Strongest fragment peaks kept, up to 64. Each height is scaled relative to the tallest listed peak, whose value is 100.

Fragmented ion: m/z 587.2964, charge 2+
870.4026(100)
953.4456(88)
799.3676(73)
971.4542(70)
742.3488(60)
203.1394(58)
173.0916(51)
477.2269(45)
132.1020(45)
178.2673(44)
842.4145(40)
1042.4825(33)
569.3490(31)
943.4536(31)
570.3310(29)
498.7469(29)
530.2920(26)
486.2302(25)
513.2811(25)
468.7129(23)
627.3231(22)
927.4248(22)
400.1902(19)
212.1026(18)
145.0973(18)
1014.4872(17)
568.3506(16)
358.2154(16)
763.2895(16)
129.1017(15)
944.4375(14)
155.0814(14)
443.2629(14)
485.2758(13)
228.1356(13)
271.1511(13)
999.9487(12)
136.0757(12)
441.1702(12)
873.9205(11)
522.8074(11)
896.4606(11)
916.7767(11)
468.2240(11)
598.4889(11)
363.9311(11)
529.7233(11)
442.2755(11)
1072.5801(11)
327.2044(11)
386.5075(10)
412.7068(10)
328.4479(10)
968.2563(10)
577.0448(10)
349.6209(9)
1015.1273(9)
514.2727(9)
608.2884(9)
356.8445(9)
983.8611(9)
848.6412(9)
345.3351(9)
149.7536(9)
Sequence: NRLENDGATAL
Match confidence: 99%
Formula: C47H80N16O19 | Monoisotopic mass: 1172.5786 Da | Share of listed intensity explained: 56% | Bond coverage: 8 of 10 | Measured neutral mass: 1172.578 Da | Stretches of unproven order: N1-R2, L3-E4
Peak labels:
- 870.4026: b8
- 953.4456: b9-H2O
- 799.3676: b7
- 971.4542: b9
- 742.3488: b6
- 203.1394: y2
- 173.0916: internal AT
- 477.2269: b9-H2O^2+
- 132.1020: y1
- 842.4145: a8
- 1042.4825: b10
- 943.4536: a9
- 486.2302: b9^2+
- 513.2811: b4
- 627.3231: b5
- 400.1902: b7^2+
- 145.0973: internal AT-CO
- 155.0814: internal AT-H2O
- 271.1511: b2

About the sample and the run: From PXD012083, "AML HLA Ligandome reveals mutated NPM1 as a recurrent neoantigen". In terms of species, the sample is from Homo sapiens. Conditions of this sample: clinical group: acute myeloid leukemia; extract: HLA-bound peptides (immunoprecipitation). No protease digestion was performed before the peptides were measured. Note that fragmentation was by HCD.